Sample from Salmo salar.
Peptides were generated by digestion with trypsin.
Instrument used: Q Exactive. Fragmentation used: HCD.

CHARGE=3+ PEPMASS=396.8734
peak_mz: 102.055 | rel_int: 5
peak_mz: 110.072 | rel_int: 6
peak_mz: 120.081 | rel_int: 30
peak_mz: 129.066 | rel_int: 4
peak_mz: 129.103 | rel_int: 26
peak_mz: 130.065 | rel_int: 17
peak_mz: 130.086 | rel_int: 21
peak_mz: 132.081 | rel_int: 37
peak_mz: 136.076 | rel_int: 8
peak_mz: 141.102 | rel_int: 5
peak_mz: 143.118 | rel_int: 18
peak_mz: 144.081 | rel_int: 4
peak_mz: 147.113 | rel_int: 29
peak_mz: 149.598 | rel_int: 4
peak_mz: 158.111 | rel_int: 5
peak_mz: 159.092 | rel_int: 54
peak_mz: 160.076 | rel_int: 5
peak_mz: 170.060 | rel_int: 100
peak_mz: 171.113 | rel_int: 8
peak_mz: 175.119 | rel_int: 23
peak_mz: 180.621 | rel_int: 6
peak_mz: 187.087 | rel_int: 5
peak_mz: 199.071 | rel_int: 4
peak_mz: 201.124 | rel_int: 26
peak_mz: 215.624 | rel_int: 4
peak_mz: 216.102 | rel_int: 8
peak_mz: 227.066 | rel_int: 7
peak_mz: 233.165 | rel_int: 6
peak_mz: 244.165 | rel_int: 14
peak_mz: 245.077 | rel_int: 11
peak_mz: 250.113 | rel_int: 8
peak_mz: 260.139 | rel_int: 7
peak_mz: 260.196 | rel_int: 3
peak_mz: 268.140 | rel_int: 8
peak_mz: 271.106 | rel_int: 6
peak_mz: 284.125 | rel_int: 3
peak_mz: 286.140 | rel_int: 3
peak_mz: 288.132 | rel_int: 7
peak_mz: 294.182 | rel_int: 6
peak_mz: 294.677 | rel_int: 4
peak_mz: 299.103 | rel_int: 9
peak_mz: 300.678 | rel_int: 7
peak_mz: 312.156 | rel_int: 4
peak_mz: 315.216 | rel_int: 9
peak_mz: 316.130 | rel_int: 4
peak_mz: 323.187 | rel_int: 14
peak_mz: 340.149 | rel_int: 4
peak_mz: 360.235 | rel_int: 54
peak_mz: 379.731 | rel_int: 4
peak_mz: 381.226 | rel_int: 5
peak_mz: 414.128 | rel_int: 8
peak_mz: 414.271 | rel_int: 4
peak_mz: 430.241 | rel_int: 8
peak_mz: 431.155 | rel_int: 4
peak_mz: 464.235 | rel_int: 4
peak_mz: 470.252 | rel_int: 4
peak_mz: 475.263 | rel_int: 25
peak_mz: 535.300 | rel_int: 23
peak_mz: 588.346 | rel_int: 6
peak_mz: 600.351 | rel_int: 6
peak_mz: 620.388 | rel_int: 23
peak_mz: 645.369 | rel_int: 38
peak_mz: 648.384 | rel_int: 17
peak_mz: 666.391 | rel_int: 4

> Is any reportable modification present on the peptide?
Yes, carbamidomethylation on K8.

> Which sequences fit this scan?
* WEDIGLDK[+57.0215]R (high, 90%)

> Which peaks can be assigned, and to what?
y2 360.24 | imm. W 159.09 | y5 645.37 | y3 475.26 | y1 175.12 | y5++ 323.19 | a2 288.13 | y2++ 180.62 | y4 588.35 | imm. E 102.06 | y6++ 379.73 | y4++ 294.68 | b3 431.16 | b2 316.13 | int DIG 286.14

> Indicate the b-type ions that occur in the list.
b2 and b3.

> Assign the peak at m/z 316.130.
At m/z 316.130 the ion is b2, which denotes the first 2 residues (WE), charge 1+.

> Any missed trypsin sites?
Zero.

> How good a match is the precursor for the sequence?
Calc. m/z 396.8718, error +4.1 ppm.